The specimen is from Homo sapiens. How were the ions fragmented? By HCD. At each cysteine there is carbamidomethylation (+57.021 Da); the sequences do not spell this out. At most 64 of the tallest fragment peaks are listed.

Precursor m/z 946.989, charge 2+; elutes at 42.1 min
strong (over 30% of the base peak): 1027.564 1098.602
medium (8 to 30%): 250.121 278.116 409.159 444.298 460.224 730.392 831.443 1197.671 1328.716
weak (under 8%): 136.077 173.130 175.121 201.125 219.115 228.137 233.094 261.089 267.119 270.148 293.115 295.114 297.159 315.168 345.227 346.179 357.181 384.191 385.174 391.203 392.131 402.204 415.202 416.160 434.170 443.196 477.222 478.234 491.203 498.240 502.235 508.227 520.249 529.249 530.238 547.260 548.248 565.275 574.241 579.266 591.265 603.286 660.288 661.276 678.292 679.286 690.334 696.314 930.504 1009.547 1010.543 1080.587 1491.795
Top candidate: SSINYMVAPVTGNDVGIR
How sure: 99%
Alternatives: -
Modifications: none; Protein match: Syntenin-1 (SDCBP, O00560); Organism: Homo sapiens; Precursor neutral mass: 1891.963 Da
Peaks accounted for: 175.121 y(1) +R, 345.227 y(3) +GI, 444.298 y(4) +V, 730.392 y(7) +GND, 831.443 y(8) +T, 930.504 y(9) +V, 1027.564 y(10) +P, 1098.602 y(11) +A, 1197.671 y(12) +V, 1328.716 y(13) +M, 402.204 b(4), 696.314 b(6) +YM, 1009.547 y(10)-H2O, 1010.543 y(10)-NH3, 1080.587 y(11)-H2O, 270.148 b(3)-H2O, 384.191 b(4)-H2O, 385.174 b(4)-NH3, 547.260 b(5)-H2O, 678.292 b(6)-H2O, 679.286 b(6)-NH3, 173.130 internal SI-CO, 201.125 internal SI, 228.137 internal IN, 250.121 internal NY-CO, 267.119 internal YM-CO, 278.116 internal NY, 295.114 internal YM, 297.159 internal SIN-H2O, 315.168 internal SIN, 391.203 internal INY, 409.159 internal NYM, 478.234 internal SINY, 508.227 internal NYMV, 136.077 imm. Y